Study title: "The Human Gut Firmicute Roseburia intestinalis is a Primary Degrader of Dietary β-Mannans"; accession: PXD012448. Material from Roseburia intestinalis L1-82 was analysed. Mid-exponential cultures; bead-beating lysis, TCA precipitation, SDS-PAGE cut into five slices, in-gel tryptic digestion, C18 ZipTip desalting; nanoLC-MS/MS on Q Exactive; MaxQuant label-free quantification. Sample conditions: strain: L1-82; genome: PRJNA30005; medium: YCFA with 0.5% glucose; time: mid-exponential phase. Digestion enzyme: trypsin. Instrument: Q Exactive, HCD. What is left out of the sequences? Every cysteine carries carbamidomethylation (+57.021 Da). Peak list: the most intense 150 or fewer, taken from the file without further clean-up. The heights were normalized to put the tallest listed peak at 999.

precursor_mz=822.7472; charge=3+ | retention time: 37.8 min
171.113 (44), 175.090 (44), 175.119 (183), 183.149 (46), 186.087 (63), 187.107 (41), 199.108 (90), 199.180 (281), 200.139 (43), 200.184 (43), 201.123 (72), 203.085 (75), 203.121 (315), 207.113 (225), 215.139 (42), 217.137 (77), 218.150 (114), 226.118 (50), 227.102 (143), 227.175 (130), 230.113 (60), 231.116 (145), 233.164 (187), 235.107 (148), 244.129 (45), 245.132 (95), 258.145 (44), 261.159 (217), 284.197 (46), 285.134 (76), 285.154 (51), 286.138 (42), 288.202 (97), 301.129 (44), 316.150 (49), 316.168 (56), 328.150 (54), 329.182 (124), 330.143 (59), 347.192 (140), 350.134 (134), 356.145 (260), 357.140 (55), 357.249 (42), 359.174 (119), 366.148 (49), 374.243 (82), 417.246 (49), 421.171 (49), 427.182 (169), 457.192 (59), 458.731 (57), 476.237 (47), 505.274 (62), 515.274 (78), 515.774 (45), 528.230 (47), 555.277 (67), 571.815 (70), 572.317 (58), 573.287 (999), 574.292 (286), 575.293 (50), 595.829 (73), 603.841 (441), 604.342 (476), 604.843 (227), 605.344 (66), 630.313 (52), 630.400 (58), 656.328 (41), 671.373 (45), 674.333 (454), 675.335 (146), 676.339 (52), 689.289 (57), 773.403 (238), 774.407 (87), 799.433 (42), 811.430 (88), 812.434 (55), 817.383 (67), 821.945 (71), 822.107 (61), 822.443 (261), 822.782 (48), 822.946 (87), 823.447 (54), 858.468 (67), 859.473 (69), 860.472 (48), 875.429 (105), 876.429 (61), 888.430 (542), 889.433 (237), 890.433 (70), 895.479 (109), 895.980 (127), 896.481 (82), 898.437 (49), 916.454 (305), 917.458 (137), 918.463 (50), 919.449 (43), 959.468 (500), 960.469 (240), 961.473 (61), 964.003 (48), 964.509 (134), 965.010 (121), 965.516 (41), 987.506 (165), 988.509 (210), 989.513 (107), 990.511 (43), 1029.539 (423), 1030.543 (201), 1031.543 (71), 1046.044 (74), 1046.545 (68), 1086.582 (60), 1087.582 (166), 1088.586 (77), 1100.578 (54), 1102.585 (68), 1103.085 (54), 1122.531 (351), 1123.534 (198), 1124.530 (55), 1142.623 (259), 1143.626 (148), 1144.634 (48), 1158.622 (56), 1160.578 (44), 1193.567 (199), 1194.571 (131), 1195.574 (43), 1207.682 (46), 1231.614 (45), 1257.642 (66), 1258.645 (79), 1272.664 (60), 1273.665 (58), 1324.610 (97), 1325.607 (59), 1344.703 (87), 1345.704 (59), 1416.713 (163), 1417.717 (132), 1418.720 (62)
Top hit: MVQTNDKVIIMAYADVTPEEAK
Confidence: confident, 99%
Mods: none
Chemical formula: C107H176N26O36S2
Theoretical neutral mass: 2465.2182 Da
Error: +0.6 ppm
Bond coverage: 17 of 21
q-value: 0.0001
Organism: Roseburia intestinalis
Observed mass: 2465.220 Da
Explained peaks: 171.113 internal TP-28, 175.090 internal MA-28, 199.108 internal TP, 200.139 y2-18, 201.123 y2-17, 203.085 internal MA, 203.121 a2, 207.113 internal AY-28, 217.137 internal IM-28, 218.150 y2, 227.102 internal PE, 230.113 internal QT, 231.116 b2, 235.107 internal AY, 244.129 internal DK, 245.132 internal IM, 286.138 internal ADV, 316.150 internal DVT, 316.168 internal IMA, 328.150 internal TPE, 329.182 y3-18, 347.192 y3, 350.134 internal YAD, 356.145 internal PEE, 359.174 b3, 366.148 internal MAY, 421.171 internal AYAD, 427.182 internal PEEA, 457.192 internal TPEE, 458.731 b8^2+, 476.237 y4, 515.274 b9^2+, 515.774 b9^2+ M+1, 555.277 y5-18, 571.815 b10^2+, 572.317 b10^2+ M+1, 573.287 y5, 574.292 y5 M+1, 575.293 y5 M+2, 656.328 y6-18, 674.333 y6, 675.335 y6 M+1, 676.339 y6 M+2, 689.289 b6, 773.403 y7, 774.407 y7 M+1, 817.383 b7, 888.430 y8, 889.433 y8 M+1, 890.433 y8 M+2, 898.437 b8-18, 916.454 b8, 917.458 b8 M+1, 918.463 b8 M+2, 959.468 y9, 960.469 y9 M+1, 961.473 y9 M+2, 1029.539 b9, 1030.543 b9 M+1, 1031.543 b9 M+2, 1122.531 y10, 1123.534 y10 M+1, 1124.530 y10 M+2, 1142.623 b10, 1143.626 b10 M+1, 1144.634 b10 M+2, 1193.567 y11, 1194.571 y11 M+1, 1195.574 y11 M+2, 1324.610 y12, 1325.607 y12 M+1, 1344.703 b12, 1345.704 b12 M+1
Probable co-eluting peptide: LIGSNAVENDVIEIR/2 at m/z 821.45, with 175.119 y1, 227.175 b2, 284.197 b3, 288.202 y2, 417.246 y3, 858.468 y7, 987.506 y8, 1086.582 y9